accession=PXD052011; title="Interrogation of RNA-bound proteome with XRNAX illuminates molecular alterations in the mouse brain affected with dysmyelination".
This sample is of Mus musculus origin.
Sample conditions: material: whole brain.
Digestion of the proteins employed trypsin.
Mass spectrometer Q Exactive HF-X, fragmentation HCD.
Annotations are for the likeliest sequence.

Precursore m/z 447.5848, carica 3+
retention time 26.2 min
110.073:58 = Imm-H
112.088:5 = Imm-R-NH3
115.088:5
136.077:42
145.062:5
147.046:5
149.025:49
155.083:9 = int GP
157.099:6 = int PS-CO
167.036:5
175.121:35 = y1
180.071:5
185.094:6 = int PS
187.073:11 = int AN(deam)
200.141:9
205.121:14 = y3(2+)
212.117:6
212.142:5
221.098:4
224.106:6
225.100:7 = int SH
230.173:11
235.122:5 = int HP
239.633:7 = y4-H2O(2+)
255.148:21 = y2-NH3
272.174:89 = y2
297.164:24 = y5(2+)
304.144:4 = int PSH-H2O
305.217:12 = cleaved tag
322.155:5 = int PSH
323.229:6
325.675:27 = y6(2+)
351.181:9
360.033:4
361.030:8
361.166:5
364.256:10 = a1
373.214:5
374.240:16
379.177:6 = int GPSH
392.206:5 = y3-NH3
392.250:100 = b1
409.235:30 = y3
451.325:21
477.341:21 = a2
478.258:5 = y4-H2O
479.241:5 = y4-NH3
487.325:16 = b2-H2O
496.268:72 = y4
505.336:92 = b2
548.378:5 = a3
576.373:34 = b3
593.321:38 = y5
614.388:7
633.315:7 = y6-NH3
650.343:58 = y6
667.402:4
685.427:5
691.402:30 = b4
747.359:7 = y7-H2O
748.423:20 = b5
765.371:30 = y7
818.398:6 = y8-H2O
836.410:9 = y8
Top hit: (tmtpro)-SLAN(deam)GPSHPR
Probability: 99%
Not ruled out: nothing close
Modified residues: a TMTpro tag on the N-terminus and deamidation on N4; Theoretical neutral mass: 1339.7169 Da; Error: +11.7 ppm; Explained intensity: 79%; Bonds covered: 9 of 9; From protein: Pro-neuregulin-2, membrane-bound isoform (Nrg2, P56974)